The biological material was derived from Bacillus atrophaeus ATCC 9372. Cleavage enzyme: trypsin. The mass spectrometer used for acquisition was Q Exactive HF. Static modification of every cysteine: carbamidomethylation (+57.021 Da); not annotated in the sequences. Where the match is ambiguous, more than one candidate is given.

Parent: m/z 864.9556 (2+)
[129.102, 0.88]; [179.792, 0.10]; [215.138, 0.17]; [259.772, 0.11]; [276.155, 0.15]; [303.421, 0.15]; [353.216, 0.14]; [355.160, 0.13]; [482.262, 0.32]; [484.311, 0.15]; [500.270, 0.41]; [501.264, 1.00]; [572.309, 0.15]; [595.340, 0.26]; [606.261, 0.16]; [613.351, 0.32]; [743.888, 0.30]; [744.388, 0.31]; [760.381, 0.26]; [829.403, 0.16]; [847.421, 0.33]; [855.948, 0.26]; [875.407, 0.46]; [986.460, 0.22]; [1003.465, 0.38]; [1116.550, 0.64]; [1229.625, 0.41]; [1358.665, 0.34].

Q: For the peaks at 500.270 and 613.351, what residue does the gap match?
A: Gap 113.081: leucine or isoleucine (L/I), residue mass 113.084.

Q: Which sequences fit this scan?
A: ELKEILQDTSAPQEK
Est. probability: 99%

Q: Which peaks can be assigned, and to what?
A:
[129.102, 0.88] y1-H2O+; [179.792, 0.10] unknown; [215.138, 0.17] a2+; [259.772, 0.11] unknown; [276.155, 0.15] y2+; [303.421, 0.15] unknown; [353.216, 0.14] b3-H2O+; [355.160, 0.13] internal-PQE; [482.262, 0.32] b4-H2O+; [484.311, 0.15] internal-LKEI; [500.270, 0.41] b4+; [501.264, 1.00] y4+; [572.309, 0.15] unknown; [595.340, 0.26] b5-H2O+; [606.261, 0.16] unknown; [613.351, 0.32] b5+; [743.888, 0.30] y13++; [744.388, 0.31] y13++ isotope; [760.381, 0.26] y7+; [829.403, 0.16] unknown; [847.421, 0.33] unknown; [855.948, 0.26] parent-H2O++; [875.407, 0.46] y8+; [986.460, 0.22] unknown; [1003.465, 0.38] y9+; [1116.550, 0.64] y10+; [1229.625, 0.41] y11+; [1358.665, 0.34] y12+.

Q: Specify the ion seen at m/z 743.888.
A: At m/z 743.888: y13++, corresponding to the last 13 residues (KEILQDTSAPQEK), charge 2+.

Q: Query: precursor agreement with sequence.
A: The mass error is +1.4 ppm, as the calculated m/z is 864.9543.

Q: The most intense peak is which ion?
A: m/z 501.264 is assigned as y4+, that is, the last 4 residues (PQEK), charge 1+.

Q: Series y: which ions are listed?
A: y2, y4, y7, y8, y9, y10, y11, y12 and y13.